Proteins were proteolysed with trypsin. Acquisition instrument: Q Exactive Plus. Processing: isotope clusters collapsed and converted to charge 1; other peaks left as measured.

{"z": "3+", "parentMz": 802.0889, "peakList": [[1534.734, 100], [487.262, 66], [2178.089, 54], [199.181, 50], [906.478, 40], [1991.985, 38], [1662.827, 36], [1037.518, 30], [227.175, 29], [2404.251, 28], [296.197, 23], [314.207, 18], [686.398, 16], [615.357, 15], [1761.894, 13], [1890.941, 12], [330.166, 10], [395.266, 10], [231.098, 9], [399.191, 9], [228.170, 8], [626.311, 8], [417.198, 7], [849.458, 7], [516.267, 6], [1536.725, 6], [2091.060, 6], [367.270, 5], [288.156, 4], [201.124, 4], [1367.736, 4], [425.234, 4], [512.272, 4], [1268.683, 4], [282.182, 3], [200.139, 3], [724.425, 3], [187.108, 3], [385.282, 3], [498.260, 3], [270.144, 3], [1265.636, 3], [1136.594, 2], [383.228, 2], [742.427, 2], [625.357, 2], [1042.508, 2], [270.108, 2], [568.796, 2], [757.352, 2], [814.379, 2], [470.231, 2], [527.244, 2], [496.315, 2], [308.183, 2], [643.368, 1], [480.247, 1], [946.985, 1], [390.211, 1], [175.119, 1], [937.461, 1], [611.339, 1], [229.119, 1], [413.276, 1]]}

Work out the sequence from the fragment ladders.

Precursor: m/z 802.0889; charge: 3+; neutral mass: 2403.245 Da.

y ions, from the C-terminus, starting at water plus a proton (19.018):
y1 175.119: +156.101 = R
y 390.211: +215.092 = a gap that fits N + T, or Q + S (order open)
y 487.262: +97.051 = P
y 615.357: +128.095 = K
y 686.398: +71.041 = A
y 849.458: +163.060 = Y
y 906.478: +57.020 = G
y 1037.518: +131.040 = M
y 1136.594: +99.076 = V
y 1265.636: +129.042 = E
y 1534.734: +269.098 = a gap of unknown composition
y 1662.827: +128.093 = K
y 1761.894: +99.067 = V
y 1890.941: +129.047 = E
y 1991.985: +101.044 = T
y 2091.060: +99.075 = V
y 2178.089: +87.029 = S
Last y ion to MH+: 226.16 = tentatively L/I + L/I

b series, N-terminal end first, starting from the mass of a proton (1.007):
b2 227.175: +226.168 = tentatively L/I + L/I
b3 314.207: +87.032 = S
b4 413.276: +99.069 = V
b6 643.368: +230.092 = a gap that fits E + T, or M + V (order open)
b7 742.427: +99.059 = V
b 1268.683: +526.256 = a gap of unknown composition
b 1367.736: +99.053 = V

Partial sequence: [226.168]SVTEVK[269.098]EVMGYAKP[215.092]R.

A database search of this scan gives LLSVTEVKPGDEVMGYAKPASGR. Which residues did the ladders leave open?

LL accounts for the 226.168 gap (calc. 226.168).
PGD accounts for the 269.098 gap (calc. 269.101).
ASG accounts for the 215.092 gap (calc. 215.091).
Calculated mass 2403.247 Da; observed 2403.245 Da.

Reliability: 99%
Peak assignments: y1+ (175.119); y4+ (390.211); y5+ (487.262); y6+ (615.357); y6++ (308.183); y7+ (686.398); y8+ (849.458); y8++ (425.234); y9+ (906.478); y10+ (1037.518); y11+ (1136.594); y11++ (568.796); y12+ (1265.636); y15+ (1534.734); y16+ (1662.827); y17+ (1761.894); y18+ (1890.941); y19+ (1991.985); y20+ (2091.060); y21+ (2178.089); b2+ (227.175); b3+ (314.207); b4+ (413.276); b6+ (643.368); b7+ (742.427); b12+ (1268.683); b13+ (1367.736); y5-NH3+ (470.231); y18-NH3++ (937.461); b3-H2O+ (296.197); b4-H2O+ (395.266); b5-H2O+ (496.315); b6-H2O+ (625.357); b7-H2O+ (724.425); a2+ (199.181); a4+ (385.282); parent+ (2404.251); internal SV (187.108); internal AK (200.139); internal LS (201.124); internal VK (228.170); internal EV (229.119); internal TE (231.098); internal PGD (270.108); internal SVT-H2O (270.144); internal SVT (288.156); internal VTE (330.166); internal SVTE (417.198)